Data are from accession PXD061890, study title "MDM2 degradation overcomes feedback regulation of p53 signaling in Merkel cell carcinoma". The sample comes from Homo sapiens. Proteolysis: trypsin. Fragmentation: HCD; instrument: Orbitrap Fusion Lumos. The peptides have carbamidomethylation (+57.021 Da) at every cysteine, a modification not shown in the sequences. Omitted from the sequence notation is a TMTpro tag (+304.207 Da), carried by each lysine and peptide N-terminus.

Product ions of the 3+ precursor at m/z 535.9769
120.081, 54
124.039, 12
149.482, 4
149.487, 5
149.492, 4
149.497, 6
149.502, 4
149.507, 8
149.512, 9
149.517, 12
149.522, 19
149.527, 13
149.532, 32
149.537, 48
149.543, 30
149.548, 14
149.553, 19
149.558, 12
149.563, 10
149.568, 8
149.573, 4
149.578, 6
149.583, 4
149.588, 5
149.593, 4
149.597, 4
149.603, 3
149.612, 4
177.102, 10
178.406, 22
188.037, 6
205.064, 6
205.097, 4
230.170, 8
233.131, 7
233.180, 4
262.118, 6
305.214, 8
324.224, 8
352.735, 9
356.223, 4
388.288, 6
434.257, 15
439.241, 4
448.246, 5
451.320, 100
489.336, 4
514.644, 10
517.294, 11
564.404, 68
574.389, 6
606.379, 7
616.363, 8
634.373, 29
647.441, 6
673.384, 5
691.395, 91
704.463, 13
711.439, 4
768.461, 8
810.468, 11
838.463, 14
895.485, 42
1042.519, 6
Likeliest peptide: ETVGFGM(ox)LK
Certainty: almost certain, 99%
Modifications: oxidation on M7
Calculated mass: 1604.9093 Da
Bond coverage: 7 of 8
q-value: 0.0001
Source protein: Ragulator complex protein LAMTOR2 (LAMTOR2, Q9Y2Q5)
Taxon: Homo sapiens
Measured neutral mass: 1604.909 Da
Stretches of unproven order: T2-V3
Peak annotations:
120.081, 54 F immonium
124.039, 12 none
149.482, 4 none
149.487, 5 none
149.492, 4 none
149.497, 6 none
149.502, 4 none
149.507, 8 none
149.512, 9 none
149.517, 12 none
149.522, 19 none
149.527, 13 none
149.532, 32 none
149.537, 48 none
149.543, 30 none
149.548, 14 none
149.553, 19 none
149.558, 12 none
149.563, 10 none
149.568, 8 none
149.573, 4 none
149.578, 6 none
149.583, 4 none
149.588, 5 none
149.593, 4 none
149.597, 4 none
149.603, 3 none
149.612, 4 none
177.102, 10 internal GF-CO
178.406, 22 none
188.037, 6 none
205.064, 6 internal GM(ox)
205.097, 4 internal GF
230.170, 8 none
233.131, 7 none
233.180, 4 none
262.118, 6 internal GFG
305.214, 8 cleaved tag
324.224, 8 y3-CH4SO^2
352.735, 9 none
356.223, 4 y3^2
388.288, 6 none
434.257, 15 b1
439.241, 4 none
448.246, 5 none
451.320, 100 y1
489.336, 4 none
514.644, 10 precursor-CH4SO^3
517.294, 11 b2-H2O
564.404, 68 y2
574.389, 6 none
606.379, 7 a3
616.363, 8 b3-H2O
634.373, 29 b3
647.441, 6 y3-CH4SO
673.384, 5 b4-H2O
691.395, 91 b4
704.463, 13 y4-CH4SO
711.439, 4 y3
768.461, 8 y4
810.468, 11 a5
838.463, 14 b5
895.485, 42 b6
1042.519, 6 b7